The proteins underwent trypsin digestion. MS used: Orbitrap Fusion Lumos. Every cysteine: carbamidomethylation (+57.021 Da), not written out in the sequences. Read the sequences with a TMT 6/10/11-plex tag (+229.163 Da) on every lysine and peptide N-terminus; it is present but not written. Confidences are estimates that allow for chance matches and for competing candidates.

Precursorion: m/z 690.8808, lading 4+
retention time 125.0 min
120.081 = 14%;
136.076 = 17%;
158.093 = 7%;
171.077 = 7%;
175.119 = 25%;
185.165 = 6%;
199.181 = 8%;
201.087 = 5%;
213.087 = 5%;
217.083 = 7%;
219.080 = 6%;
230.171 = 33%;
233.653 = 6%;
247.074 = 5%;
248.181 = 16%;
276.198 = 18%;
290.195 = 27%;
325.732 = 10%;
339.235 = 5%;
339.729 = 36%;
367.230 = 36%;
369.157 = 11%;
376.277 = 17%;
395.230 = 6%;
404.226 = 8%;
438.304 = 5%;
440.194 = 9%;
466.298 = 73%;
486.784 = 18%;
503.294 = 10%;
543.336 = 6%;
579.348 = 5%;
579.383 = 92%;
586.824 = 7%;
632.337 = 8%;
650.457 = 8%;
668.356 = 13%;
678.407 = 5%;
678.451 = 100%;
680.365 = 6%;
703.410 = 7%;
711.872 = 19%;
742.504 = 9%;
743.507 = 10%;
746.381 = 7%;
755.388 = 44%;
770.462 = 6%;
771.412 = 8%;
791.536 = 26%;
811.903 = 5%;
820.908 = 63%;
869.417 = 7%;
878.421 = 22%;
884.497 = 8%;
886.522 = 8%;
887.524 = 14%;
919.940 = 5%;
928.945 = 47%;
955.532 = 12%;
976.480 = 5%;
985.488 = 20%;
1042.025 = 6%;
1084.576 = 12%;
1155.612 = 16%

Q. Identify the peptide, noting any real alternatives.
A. HVLVILTDMSSYAEALREVSAAR (confidence 0.99)

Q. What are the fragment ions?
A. 136.08 Y immonium, 158.09 y1-NH3, 175.12 y1, 201.09 internal AE, 217.08 internal TD, 219.08 internal MS, 230.17 whole tag, 233.65 b2^2+, 247.07 internal DM, 290.20 b3^2+, 339.24 a1, 339.73 b4^2+, 367.23 b1, 404.23 y4, 438.30 a2, 466.30 b2, 486.78 y9^2+, 503.29 y5, 579.38 b3, 586.82 y11^2+, 632.34 y6, 650.46 a4, 668.36 y12^2+, 678.45 b4, 711.87 y13^2+, 746.38 y14-H2O^2+, 755.39 y14^2+, 771.41 y7-NH3, 791.54 b5, 811.90 y15-H2O^2+, 820.91 y15^2+, 869.42 y16-H2O^2+, 878.42 y16^2+, 884.50 y8-NH3, 919.94 y17-H2O^2+, 928.95 y17^2+, 955.53 y9-NH3, 976.48 y18-H2O^2+, 985.49 y18^2+, 1042.03 y19^2+, 1084.58 y10-NH3, 1155.61 y11-NH3

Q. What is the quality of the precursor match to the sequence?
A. Theoretical m/z = 690.8783, thus error = +3.5 ppm.